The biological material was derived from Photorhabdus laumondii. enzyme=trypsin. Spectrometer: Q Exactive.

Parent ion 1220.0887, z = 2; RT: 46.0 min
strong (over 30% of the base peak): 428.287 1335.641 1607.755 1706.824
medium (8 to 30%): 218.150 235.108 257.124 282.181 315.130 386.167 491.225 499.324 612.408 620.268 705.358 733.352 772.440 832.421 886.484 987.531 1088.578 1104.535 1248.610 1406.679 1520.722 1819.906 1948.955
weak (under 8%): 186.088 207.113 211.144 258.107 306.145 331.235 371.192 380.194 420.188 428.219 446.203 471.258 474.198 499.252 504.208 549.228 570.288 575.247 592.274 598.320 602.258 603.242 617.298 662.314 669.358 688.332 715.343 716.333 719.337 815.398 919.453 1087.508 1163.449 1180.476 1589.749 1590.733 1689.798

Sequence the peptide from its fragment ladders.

For the precursor at m/z 1220.0887 in charge state 2+, the neutral mass is 2438.163 Da.

We read the y series from the C-terminus, starting from water plus a proton (19.018):
y2 218.150: +199.132 = a gap consistent with A + K
y3 331.235: +113.085 = L/I
y4 428.287: +97.052 = P
y5 499.324: +71.037 = A
y6 612.408: +113.084 = L/I
y7 772.440: +160.032 = C(+57.02)
y8 886.484: +114.044 = N
y9 987.531: +101.047 = T
y10 1088.578: +101.047 = T
y11 1248.610: +160.032 = C(+57.02)
y12 1335.641: +87.031 = S
y13 1406.679: +71.038 = A
y14 1520.722: +114.043 = N
y15 1607.755: +87.033 = S
y16 1706.824: +99.069 = V
y17 1819.906: +113.082 = L/I
y18 1948.955: +129.049 = E
Remainder from the last y ion to MH+: 490.22 = a stretch that the mass alone does not identify

b ladder, read from the N-terminal end, beginning with a proton (1.007):
b2 235.108: +234.101 = a gap consistent with A + Y, or F + S, or H + P
b3 306.145: +71.037 = A
b5 491.225: +185.080 = a gap consistent with A + N, or G + Q
b6 620.268: +129.043 = E
b7 733.352: +113.084 = L/I
b8 832.421: +99.069 = V
b9 919.453: +87.032 = S
b11 1104.535: +185.082 = a gap consistent with A + N, or G + Q

Sequence with mass gaps: [234.101 Da]A[185.080 Da]ELVSNASC[+57.0215]TTNC[+57.0215]LAPL[199.132 Da]. L stands for leucine or isoleucine, which have the same mass.

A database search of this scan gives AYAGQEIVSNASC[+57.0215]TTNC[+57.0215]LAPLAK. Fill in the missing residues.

- AY: calculated 234.100, observed 234.101
- GQ: calculated 185.080, observed 185.080
- AK: calculated 199.132, observed 199.132
Calculated mass 2438.157 Da; observed 2438.163 Da.

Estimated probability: 99%
Peak annotations: 186.088 internal-GQ | 207.113 a2+ | 211.144 internal-PL | 218.150 y2+ | 235.108 b2+ | 257.124 internal-AGQ | 258.107 internal-QE | 282.181 internal-LAP | 306.145 b3+ | 315.130 internal-GQE | 331.235 y3+ | 371.192 internal-QEI | 386.167 internal-AGQE | 420.188 internal-YAGQ | 428.219 internal-GQEI | 428.287 y4+ | 474.198 b5-NH3+ | 491.225 b5+ | 499.324 y5+ | 592.274 a6+ | 602.258 b6-H2O+ | 603.242 b6-NH3+ | 612.408 y6+ | 620.268 b6+ | 705.358 a7+ | 715.343 b7-H2O+ | 716.333 b7-NH3+ | 733.352 b7+ | 772.440 y7+ | 815.398 b8-NH3+ | 832.421 b8+ | 886.484 y8+ | 919.453 b9+ | 987.531 y9+ | 1087.508 b11-NH3+ | 1088.578 y10+ | 1104.535 b11+ | 1248.610 y11+ | 1335.641 y12+ | 1406.679 y13+ | 1520.722 y14+ | 1589.749 y15-H2O+ | 1590.733 y15-NH3+ | 1607.755 y15+ | 1689.798 y16-NH3+ | 1706.824 y16+ | 1819.906 y17+ | 1948.955 y18+